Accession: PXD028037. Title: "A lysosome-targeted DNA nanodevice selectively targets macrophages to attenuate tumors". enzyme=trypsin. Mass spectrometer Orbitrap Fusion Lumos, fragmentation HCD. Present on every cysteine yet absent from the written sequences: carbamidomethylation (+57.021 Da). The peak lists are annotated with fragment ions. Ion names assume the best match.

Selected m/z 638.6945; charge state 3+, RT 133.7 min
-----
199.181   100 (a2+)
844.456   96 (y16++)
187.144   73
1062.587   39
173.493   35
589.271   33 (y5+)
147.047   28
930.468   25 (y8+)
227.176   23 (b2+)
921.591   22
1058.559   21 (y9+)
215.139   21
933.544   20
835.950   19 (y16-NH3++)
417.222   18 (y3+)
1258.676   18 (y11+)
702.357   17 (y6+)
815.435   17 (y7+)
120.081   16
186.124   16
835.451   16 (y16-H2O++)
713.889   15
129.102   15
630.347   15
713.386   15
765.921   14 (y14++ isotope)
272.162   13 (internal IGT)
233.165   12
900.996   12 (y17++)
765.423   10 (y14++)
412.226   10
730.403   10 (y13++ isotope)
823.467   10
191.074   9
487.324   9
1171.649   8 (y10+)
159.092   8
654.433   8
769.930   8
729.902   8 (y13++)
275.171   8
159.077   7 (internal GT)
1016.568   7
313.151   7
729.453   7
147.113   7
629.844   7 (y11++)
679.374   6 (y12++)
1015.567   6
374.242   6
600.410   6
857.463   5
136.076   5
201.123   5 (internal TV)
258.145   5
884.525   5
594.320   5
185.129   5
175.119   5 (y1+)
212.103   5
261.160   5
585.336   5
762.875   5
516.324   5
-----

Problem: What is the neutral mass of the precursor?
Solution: 1913.062 Da, the result of (m/z minus 1.00728) times 3.

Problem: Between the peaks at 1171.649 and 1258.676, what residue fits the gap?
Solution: Here the gap is 87.027, a match for serine (S) with its residue mass of 87.032.

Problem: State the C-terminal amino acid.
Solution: Arginine [R].

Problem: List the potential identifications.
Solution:
1) LIGTATVSLKDLIGDQNR [0.99]

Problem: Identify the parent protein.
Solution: Myoferlin (Myof, Q69ZN7), residues 80 to 97.

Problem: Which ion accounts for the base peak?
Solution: Peak at m/z 199.181, assigned a2+: the first 2 residues (LI), charge 1+, minus CO.

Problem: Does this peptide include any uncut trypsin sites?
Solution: Yes, 1; the enzyme did not cut after K10.